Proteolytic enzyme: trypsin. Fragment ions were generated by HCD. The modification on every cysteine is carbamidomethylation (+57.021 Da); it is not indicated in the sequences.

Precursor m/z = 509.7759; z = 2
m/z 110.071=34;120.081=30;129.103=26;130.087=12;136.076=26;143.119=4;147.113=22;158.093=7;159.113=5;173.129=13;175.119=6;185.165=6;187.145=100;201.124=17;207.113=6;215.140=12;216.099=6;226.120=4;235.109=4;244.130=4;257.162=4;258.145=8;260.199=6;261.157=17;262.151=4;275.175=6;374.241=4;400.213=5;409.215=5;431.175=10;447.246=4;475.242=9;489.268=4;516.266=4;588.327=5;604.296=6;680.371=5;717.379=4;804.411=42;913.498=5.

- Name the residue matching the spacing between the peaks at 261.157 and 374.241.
  Spacing 113.084 -> leucine or isoleucine (L/I), residue mass 113.084.

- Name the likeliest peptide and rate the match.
  1. TISLDDINK, confident, 99%

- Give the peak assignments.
  129.103 = y1-H2O | 130.087 = y1-NH3 | 147.113 = y1 | 173.129 = internal IS-CO | 187.145 = a2 | 201.124 = internal IS | 215.140 = b2 | 244.130 = y2-NH3 | 261.157 = y2 | 374.241 = y3 | 431.175 = internal SLDD | 489.268 = y4 | 604.296 = y5 | 717.379 = y6 | 804.411 = y7